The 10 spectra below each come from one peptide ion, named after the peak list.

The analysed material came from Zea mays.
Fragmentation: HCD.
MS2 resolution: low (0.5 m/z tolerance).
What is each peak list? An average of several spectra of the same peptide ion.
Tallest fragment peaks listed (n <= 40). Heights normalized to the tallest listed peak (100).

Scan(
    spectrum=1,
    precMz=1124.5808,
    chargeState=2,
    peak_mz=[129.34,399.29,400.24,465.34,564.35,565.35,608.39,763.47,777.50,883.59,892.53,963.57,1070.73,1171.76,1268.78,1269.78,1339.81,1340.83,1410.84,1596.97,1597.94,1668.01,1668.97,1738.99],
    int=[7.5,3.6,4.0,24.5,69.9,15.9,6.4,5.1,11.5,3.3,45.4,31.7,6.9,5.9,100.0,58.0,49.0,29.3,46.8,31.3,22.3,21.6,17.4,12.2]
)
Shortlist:
  C[Carbamidomethyl]VLHAAWAAPTGLPAETLVDR: 90%
Theoretical neutral mass: 2247.1470 Da
Share of listed intensity explained: 64%
Bonds covered: 8 of 20
Fragment matches: 883.59 y(8)-NH3, 1070.73 y(10), 1171.76 y(11), 1268.78 y(12), 1269.78 y(12) isotope, 1339.81 y(13), 1340.83 y(13) isotope, 1410.84 y(14), 1596.97 y(15), 1597.94 y(15) isotope, 1668.01 y(16), 1668.97 y(16) isotope, 1738.99 y(17)

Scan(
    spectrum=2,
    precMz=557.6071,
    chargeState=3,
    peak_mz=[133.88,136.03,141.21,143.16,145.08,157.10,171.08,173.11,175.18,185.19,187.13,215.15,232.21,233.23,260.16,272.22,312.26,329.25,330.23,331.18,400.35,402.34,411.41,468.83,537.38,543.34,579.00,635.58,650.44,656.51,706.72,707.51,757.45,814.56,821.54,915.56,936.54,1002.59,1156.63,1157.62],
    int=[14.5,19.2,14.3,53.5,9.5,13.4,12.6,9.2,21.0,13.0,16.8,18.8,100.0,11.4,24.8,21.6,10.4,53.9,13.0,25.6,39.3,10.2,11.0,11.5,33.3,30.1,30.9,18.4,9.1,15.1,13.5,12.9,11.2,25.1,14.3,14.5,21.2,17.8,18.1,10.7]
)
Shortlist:
  C[Carbamidomethyl]VAALGYDNGLHAPGR: 99%
Theoretical neutral mass: 1669.7995 Da
Share of listed intensity explained: 63%
Bonds covered: 13 of 15
Fragment matches: 136.03 Y immonium, 175.18 y(1), 215.15 y(2)-NH3, 232.21 y(2), 260.16 b(2), 312.26 y(3)-NH3, 329.25 y(3), 331.18 b(3), 400.35 y(4), 402.34 b(4), 411.41 y(8)++, 468.83 y(9)++, 537.38 y(5), 579.00 y(11)++, 635.58 y(12)++, 650.44 y(6), 706.72 y(14)++, 707.51 y(7), 821.54 y(8), 936.54 y(9), 1156.63 y(11), 1157.62 y(11) isotope

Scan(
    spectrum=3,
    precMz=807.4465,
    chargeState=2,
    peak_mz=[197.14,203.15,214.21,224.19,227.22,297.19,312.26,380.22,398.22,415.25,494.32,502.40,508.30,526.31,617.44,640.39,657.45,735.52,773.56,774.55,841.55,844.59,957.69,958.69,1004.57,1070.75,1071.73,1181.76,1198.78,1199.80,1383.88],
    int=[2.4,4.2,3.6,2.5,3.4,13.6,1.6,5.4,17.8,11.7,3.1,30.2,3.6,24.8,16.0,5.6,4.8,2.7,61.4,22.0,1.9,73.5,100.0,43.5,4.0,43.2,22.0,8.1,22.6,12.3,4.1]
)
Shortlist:
  ETGQQILAGVDLTIR: 99%
Theoretical neutral mass: 1612.8784 Da
Share of listed intensity explained: 91%
Bonds covered: 8 of 14
Fragment matches: 203.15 a(2), 214.21 b(2)-NH3, 398.22 b(4)-H2O, 502.40 y(4), 526.31 b(5)-H2O, 617.44 y(5), 640.39 b(6)-NH3, 657.45 b(6), 773.56 y(7), 774.55 y(7) isotope, 841.55 b(8), 844.59 y(8), 957.69 y(9), 958.69 y(9) isotope, 1070.75 y(10), 1071.73 y(10) isotope, 1181.76 y(11)-NH3, 1198.78 y(11), 1199.80 y(11) isotope, 1383.88 y(13)

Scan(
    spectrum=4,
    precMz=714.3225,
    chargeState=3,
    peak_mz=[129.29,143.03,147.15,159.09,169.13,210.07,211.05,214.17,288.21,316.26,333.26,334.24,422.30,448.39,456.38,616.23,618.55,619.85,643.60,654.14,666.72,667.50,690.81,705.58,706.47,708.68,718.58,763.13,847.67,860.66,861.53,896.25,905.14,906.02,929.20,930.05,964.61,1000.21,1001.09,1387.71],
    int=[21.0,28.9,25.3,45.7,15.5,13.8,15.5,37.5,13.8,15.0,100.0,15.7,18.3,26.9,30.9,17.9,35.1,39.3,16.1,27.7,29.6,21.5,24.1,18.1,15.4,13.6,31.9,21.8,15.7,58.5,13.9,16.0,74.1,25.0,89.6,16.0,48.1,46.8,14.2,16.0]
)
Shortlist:
  AAAAHARPESSQEEEEDWK: 99%
Theoretical neutral mass: 2139.9457 Da
Share of listed intensity explained: 66%
Bonds covered: 10 of 18
Fragment matches: 143.03 b(2) or b(4)++, 147.15 y(1), 159.09 W immonium, 214.17 b(3), 333.26 y(2), 422.30 b(5), 448.39 y(3), 619.85 y(15)+++, 643.60 y(16)+++, 654.14 b(13)++, 690.81 y(18)+++, 708.68 parent-H2O+++, 718.58 b(14)++, 847.67 b(16)++, 860.66 y(14)++, 905.14 b(17)++, 929.20 y(15)++, 964.61 y(16)++, 1000.21 y(17)++

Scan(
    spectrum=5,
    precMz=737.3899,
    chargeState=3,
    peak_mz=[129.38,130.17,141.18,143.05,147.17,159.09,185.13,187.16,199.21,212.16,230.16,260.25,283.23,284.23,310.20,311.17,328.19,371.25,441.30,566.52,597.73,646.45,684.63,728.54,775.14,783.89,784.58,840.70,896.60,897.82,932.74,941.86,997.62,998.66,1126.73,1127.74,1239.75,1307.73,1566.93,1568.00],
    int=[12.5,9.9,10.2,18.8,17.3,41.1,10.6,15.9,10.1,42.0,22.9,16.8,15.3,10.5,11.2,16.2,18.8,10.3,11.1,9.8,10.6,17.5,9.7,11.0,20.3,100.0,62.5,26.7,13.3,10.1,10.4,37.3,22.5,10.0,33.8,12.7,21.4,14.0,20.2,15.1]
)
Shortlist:
  AASVSDLPTEIETLHSDAIIK: 99%
Theoretical neutral mass: 2209.1478 Da
Share of listed intensity explained: 64%
Bonds covered: 14 of 20
Fragment matches: 143.05 b(2), 147.17 y(1), 187.16 y(3)++, 212.16 b(3)-H2O, 230.16 b(3), 260.25 y(2), 311.17 b(4)-H2O, 371.25 b(8)++, 646.45 y(6), 775.14 y(14)-H2O++, 783.89 y(14)++, 840.70 y(15)++, 896.60 y(8), 932.74 y(17)-H2O++, 941.86 y(17)++, 997.62 y(9), 998.66 y(9) isotope, 1126.73 y(10), 1127.74 y(10) isotope, 1239.75 y(11), 1566.93 y(14), 1568.00 y(14) isotope

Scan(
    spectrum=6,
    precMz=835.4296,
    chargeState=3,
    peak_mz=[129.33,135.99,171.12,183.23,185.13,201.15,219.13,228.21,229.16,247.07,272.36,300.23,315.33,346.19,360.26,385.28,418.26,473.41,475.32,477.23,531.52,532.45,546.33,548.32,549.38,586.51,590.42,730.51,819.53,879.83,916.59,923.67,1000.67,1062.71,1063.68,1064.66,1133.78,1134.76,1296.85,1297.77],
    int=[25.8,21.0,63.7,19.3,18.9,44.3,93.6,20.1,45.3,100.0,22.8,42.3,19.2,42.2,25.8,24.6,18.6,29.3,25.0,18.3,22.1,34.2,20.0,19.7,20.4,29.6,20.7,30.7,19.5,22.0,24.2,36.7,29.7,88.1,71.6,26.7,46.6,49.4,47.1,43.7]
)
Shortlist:
  DMVEAISFSN[Deamidated]LYAPEHLIINVK: 99%
Theoretical neutral mass: 2503.2669 Da
Share of listed intensity explained: 58%
Bonds covered: 13 of 21
Fragment matches: 219.13 a(2), 228.21 y(2)-H2O or y(4)-H2O++, 229.16 b(2)-H2O, 247.07 b(2), 346.19 b(3), 360.26 y(3), 473.41 y(4), 475.32 b(4), 546.33 b(5), 548.32 b(10)++, 586.51 y(5), 819.53 y(7)-NH3, 879.83 y(15)++, 923.67 y(16)++, 1062.71 y(9), 1063.68 y(9) isotope, 1133.78 y(10), 1296.85 y(11), 1297.77 y(11) isotope

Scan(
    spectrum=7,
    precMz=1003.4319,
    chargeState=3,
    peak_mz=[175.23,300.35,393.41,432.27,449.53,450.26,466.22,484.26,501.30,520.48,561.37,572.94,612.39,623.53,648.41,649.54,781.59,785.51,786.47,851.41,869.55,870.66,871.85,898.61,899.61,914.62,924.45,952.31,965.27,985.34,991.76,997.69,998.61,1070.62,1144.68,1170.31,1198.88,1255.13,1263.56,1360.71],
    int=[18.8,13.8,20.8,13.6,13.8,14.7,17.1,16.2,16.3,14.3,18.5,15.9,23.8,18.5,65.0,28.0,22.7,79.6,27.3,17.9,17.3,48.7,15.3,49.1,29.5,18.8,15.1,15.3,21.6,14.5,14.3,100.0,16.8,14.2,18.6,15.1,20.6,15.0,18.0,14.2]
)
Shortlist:
  DGSSHQGTVTSMEEN[Deamidated]SDTFVLHSEQER: 98%
Theoretical neutral mass: 3007.2738 Da
Share of listed intensity explained: 61%
Bonds covered: 14 of 26
Fragment matches: 175.23 y(1), 393.41 y(6)++, 432.27 y(3), 466.22 b(5)-H2O, 484.26 b(5), 561.37 y(4), 572.94 y(9)++, 612.39 b(6), 623.53 y(10)++, 648.41 y(5), 649.54 y(5) isotope, 781.59 b(15)++, 785.51 y(6), 786.47 y(6) isotope, 851.41 b(9)-H2O, 869.55 b(9), 898.61 y(7), 899.61 y(7) isotope, 965.27 y(26)+++, 1070.62 y(18)++, 1144.68 y(9), 1263.56 y(22)++, 1360.71 y(11)

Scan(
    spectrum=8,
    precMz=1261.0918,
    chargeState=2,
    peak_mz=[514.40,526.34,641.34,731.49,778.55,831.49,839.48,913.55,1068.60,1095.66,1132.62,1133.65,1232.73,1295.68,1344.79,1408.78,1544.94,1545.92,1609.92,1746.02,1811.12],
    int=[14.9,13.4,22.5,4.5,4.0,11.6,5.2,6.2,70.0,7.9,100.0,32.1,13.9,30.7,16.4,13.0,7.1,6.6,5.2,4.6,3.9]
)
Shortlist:
  ADPDLEAGGSSLLYPGM[Oxidation]TESPELR: 90%
Theoretical neutral mass: 2520.1690 Da
Share of listed intensity explained: 62%
Bonds covered: 7 of 23
Fragment matches: 514.40 y(4), 641.34 b(6), 831.49 y(7), 839.48 y(15)-H2O++, 913.55 b(10), 1095.66 b(12)-H2O, 1132.62 y(10), 1133.65 y(10) isotope, 1295.68 y(11), 1408.78 y(12)

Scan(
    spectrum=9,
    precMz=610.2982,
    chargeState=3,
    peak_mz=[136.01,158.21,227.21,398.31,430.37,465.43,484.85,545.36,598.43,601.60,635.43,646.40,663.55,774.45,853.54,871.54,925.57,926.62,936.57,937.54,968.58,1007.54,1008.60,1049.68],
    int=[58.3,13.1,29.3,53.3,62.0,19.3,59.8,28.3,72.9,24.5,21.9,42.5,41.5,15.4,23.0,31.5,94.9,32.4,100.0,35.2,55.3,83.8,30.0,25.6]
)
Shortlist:
  DLFQHGYPC[Carbamidomethyl]LSLHGGK: 90%
Theoretical neutral mass: 1827.8726 Da
Share of listed intensity explained: 38%
Bonds covered: 5 of 15
Fragment matches: 136.01 Y immonium, 398.31 y(4), 484.85 y(9)++, 598.43 y(6), 663.55 y(12)++, 853.54 y(8)-H2O, 871.54 y(8), 968.58 y(9)

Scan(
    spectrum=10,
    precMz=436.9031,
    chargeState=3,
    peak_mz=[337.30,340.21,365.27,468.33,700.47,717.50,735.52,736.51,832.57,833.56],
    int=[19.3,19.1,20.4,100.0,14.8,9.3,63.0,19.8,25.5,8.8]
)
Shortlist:
  AYELPPGIPSHK: 90%
Theoretical neutral mass: 1307.6874 Da
Share of listed intensity explained: 75%
Bonds covered: 3 of 11
Fragment matches: 468.33 y(4), 717.50 y(7)-H2O, 735.52 y(7), 736.51 y(7) isotope, 832.57 y(8), 833.56 y(8) isotope